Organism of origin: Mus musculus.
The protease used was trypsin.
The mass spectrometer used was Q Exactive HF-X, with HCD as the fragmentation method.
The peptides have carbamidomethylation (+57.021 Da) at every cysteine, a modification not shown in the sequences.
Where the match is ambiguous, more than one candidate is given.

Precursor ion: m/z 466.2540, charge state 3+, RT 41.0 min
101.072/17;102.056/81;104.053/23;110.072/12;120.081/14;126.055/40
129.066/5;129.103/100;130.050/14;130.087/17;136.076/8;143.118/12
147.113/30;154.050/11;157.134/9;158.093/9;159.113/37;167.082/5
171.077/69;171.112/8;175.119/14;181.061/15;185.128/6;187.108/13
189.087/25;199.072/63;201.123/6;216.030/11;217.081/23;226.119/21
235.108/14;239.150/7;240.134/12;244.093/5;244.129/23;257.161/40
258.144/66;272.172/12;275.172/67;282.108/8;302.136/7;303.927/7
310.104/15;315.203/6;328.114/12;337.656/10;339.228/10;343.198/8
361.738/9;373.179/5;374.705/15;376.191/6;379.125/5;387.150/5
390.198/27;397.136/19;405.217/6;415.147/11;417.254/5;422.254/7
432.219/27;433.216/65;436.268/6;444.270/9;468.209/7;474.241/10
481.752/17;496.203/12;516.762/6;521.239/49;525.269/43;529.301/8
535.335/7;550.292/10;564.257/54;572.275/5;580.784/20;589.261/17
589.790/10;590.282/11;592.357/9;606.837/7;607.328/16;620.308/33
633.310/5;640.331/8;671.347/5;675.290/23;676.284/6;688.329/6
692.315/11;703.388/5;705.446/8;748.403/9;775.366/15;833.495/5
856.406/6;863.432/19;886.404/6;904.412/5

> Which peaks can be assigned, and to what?
immonium Q = 101.072 | immonium M = 104.053 | immonium H = 110.072 | y1-NH3 = 158.093 | y1 = 175.119 | y6-H2O(2+) = 337.656 | y3 = 376.191 | b8(2+) = 417.254 | b4 = 422.254 | y4 = 433.216 | b5 = 535.335 | y5 = 564.257 | b6 = 592.357 | y6-NH3 = 675.290 | y6 = 692.315 | b7 = 705.446 | b8 = 833.495

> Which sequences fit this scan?
GKHVIGLQMGSNR 0.99

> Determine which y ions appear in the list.
y1, y3, y4, y5 and y6.